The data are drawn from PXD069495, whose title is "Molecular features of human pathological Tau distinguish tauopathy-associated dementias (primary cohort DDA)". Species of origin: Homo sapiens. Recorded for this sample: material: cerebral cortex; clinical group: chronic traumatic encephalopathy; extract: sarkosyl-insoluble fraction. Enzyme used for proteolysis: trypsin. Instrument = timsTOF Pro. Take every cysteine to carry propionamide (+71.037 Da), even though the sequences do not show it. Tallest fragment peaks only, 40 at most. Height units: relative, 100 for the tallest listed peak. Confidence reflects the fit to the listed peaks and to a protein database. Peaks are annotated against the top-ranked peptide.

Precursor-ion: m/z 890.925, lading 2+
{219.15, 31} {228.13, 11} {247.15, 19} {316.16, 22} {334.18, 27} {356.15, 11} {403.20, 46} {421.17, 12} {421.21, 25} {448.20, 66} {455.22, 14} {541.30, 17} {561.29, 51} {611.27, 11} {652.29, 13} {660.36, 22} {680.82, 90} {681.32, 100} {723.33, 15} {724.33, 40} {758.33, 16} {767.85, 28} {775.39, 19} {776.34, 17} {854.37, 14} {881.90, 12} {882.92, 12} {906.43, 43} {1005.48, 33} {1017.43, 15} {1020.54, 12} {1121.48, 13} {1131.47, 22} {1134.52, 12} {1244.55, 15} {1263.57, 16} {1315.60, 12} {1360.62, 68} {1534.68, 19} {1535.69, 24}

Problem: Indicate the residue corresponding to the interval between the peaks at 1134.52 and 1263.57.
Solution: The peaks are 129.05 apart, matching glutamate (E) with residue mass 129.04.

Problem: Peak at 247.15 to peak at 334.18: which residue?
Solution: The separation is 87.03, consistent with serine (S) at residue mass 87.03.

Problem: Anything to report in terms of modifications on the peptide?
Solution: No reportable modification.

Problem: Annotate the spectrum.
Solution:
448.20 → y4
561.29 → y5
660.36 → y6
775.39 → y7
906.43 → y8
1005.48 → y9
1134.52 → y10
1263.57 → y11
1360.62 → y12
680.82 → y12^2
724.33 → y13^2
1534.68 → y14
767.85 → y14^2
247.15 → b2
334.18 → b3
421.21 → b4
776.34 → b7
1121.48 → b10
316.16 → b3-H2O
403.20 → b4-H2O
758.33 → b7-H2O
219.15 → a2
881.90 → parent-H2O^2
455.22 → internal PEEV
681.32 → y12^2+i
1535.69 → y14+i

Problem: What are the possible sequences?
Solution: FVSSPEEVMDVIDEGK 0.99